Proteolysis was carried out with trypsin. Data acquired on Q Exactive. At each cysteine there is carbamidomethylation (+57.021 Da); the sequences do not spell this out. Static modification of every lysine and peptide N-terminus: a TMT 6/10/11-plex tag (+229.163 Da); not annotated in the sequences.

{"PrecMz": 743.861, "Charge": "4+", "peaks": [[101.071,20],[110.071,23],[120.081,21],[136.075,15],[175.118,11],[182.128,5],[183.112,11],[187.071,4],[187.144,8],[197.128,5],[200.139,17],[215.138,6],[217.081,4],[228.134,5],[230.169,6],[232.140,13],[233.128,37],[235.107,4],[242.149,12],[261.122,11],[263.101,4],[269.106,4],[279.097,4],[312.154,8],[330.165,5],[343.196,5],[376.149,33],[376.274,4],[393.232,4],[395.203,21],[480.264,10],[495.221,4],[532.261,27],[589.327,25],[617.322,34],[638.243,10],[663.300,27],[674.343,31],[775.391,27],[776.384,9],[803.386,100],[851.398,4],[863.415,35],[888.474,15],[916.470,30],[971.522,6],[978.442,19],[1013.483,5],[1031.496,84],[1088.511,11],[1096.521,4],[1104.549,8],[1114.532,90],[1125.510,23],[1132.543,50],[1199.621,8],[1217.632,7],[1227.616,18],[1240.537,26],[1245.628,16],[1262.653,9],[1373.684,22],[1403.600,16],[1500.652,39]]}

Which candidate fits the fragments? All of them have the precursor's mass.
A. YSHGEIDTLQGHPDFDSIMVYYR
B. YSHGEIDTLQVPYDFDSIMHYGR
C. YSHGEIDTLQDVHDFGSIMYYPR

YSHGEIDTLQVPYDFDSIMHYGR (B). Matched fragment ions of the b and y series: 11 for A, 22 for B and 11 for C.

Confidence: confident
Fragment annotation: 803.386: b5, 1114.532: b8-H2O, 1031.496: b7, 1132.543: b8, 1500.652: y12, 233.128: int. PY-CO, 863.415: y7, 617.322: b3, 376.149: int. PYD, 674.343: b4, 916.470: b6, 663.300: y5, 775.391: a5, 532.261: y4, 1240.537: y10, 589.327: a3, 110.071: imm(H), 1125.510: y9, 1373.684: b10, 120.081: imm(F), 395.203: y3, 101.071: imm(Q), 978.442: y8, 1227.616: b9-H2O, 200.139: int. QV-CO, 1403.600: y11, 1245.628: b9, 888.474: a6, 136.075: imm(Y), 232.140: y2, 242.149: int. LQ, 175.118: y1, 261.122: int. PY, 480.264: b2, 638.243: int. PYDFD, 776.384: y6, 187.144: int. TL-CO, 312.154: int. IDT-H2O, 1104.549: a8, 1217.632: a9, 230.169: tag ion, 215.138: int. TL, 228.134: int. QV, 330.165: int. IDT, 197.128: int. VP, 343.196: int. TLQ, 1013.483: b7-H2O, 217.081: int. DT, 187.071: int. GE, 269.106: int. MH, 235.107: int. DF-CO, 263.101: int. DF, 393.232: b1, 279.097: int. YD